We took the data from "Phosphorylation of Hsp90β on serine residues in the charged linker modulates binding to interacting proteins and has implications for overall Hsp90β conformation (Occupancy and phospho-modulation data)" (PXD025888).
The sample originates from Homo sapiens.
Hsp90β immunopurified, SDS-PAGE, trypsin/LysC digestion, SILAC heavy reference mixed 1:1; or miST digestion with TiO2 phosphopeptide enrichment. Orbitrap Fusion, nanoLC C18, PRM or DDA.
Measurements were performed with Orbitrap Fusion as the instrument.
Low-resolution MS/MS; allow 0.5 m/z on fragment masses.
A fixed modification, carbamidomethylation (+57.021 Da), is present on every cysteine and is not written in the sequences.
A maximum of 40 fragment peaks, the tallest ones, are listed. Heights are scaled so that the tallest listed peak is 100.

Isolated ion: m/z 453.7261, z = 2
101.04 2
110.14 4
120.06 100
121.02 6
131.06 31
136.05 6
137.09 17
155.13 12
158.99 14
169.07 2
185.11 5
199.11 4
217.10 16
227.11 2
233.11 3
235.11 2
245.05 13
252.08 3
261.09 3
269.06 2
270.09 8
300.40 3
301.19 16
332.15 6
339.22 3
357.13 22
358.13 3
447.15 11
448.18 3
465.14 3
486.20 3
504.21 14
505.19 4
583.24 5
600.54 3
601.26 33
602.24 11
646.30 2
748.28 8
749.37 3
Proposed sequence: SAFPFSDK[Label:13C(6)15N(2)]
Est. probability: 99%
PTMs: a heavy SILAC label on K8
Formula: C36[13C]6H59N7[15N]2O13
Monoisotopic mass: 905.4374 Da
Error: +0.2 ppm
Explained intensity: 75%
From protein: Clathrin interactor 1 (CLINT1, Q14677)
Location: 193-200
Stretches of unproven order: S1-A2
Fragment ions:
y1 +K[Label:13C(6)15N(2)]: 155.13
y2 +D: 270.09
y3 +S: 357.13
y4 +F: 504.21
y5 +P: 601.26
y5^2: 301.19
y6 +F: 748.28
b2 +SA: 158.99
y1-H2O: 137.09
y2-H2O: 252.08
y3-H2O: 339.22
y4-H2O: 486.20
y5-H2O: 583.24
a2: 131.06
imm(F): 120.06
y3 iso1: 358.13
y4 iso1: 505.19
y5 iso1: 602.24
y6 iso1: 749.37